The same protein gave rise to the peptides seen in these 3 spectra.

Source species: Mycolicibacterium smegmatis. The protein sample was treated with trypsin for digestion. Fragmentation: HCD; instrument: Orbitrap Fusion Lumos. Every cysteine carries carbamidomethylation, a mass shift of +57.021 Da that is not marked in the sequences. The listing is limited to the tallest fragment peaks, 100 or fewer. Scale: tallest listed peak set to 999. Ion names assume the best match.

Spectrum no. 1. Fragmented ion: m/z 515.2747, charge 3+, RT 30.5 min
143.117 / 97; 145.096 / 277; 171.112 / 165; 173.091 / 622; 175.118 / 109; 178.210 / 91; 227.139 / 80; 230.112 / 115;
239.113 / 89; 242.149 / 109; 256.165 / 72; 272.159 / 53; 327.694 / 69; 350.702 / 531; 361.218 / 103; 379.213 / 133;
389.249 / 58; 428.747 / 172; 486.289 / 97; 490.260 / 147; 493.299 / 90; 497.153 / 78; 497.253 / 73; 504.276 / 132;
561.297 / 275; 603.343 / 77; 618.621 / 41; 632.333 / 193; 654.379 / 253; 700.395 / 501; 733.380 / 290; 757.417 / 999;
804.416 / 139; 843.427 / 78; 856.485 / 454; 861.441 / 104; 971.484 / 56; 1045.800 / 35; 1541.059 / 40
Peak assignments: 733.380 -> y7, 561.297 -> y5, 632.333 -> y6, 171.112 -> b2, 490.260 -> y4, 804.416 -> y8, 230.112 -> int GAT, 175.118 -> y1, 242.149 -> b3, 861.441 -> y9, 361.218 -> y3, 143.117 -> a2, 843.427 -> y9-H2O, 256.165 -> int AAL, 971.484 -> y10-H2O
Ranking:
1) VAALAEQGATAAESVR - almost certain, 99%

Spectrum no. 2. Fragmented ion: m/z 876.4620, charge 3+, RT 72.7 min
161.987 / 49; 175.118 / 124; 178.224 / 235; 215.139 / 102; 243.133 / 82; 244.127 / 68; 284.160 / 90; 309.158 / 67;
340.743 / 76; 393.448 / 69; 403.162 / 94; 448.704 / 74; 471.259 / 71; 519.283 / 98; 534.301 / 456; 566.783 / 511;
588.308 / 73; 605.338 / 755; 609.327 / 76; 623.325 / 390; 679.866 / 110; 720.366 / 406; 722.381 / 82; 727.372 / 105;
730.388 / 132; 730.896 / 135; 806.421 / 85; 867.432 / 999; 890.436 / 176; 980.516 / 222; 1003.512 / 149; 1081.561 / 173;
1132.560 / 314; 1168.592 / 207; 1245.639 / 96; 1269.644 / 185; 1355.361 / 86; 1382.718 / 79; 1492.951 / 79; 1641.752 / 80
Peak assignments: 867.432 -> y7, 605.338 -> y5, 566.783 -> b10++, 534.301 -> y4, 720.366 -> y6, 623.325 -> b11++, 1132.560 -> b10, 980.516 -> y8, 1168.592 -> y10, 1269.644 -> y11, 890.436 -> b8, 1081.561 -> y9, 1003.512 -> b9, 730.896 -> b13++ isotope, 730.388 -> b13++, 175.118 -> y1, 679.866 -> b12++, 727.372 -> b7, 215.139 -> int LT, 1245.639 -> b11, 243.133 -> int LE, 1382.718 -> y12, 588.308 -> y5-NH3, 471.259 -> b5, 244.127 -> int DK
Ranking:
1) AGVDKQQYLELLTSTLFDAPVYR - almost certain, 99%

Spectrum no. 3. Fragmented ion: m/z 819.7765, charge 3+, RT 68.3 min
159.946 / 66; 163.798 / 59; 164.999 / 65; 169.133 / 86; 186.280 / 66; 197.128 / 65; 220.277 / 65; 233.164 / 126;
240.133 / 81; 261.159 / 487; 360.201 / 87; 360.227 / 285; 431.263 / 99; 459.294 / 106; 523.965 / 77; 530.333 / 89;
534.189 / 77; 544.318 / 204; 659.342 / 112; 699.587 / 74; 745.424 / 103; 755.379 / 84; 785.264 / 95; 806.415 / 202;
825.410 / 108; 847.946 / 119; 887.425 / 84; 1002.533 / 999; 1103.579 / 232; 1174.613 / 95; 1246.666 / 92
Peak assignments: 1002.533 -> y9, 261.159 -> b2, 360.227 -> b3, 1103.579 -> y10, 544.318 -> y5, 806.415 -> y7, 233.164 -> a2, 847.946 -> y17-H2O++, 659.342 -> y6, 459.294 -> b4, 745.424 -> b8, 1174.613 -> y11, 530.333 -> b5, 360.201 -> y3, 169.133 -> int PV-CO, 240.133 -> int APA, 197.128 -> int PV
Ranking:
1) LFVVASGAPAAVEAATPVFDAIGQR - almost certain, 99%

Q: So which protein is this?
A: 3-hydroxyisobutyrate dehydrogenase family protein (MSMEG_5884, A0R4M2).

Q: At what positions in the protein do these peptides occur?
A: VAALAEQGATAAESVR (36-51), LFVVASGAPAAVEAATPVFDAIGQR (135-159), AGVDKQQYLELLTSTLFDAPVYR (198-220).

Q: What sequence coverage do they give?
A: 21%, that is 64 of 299 residues.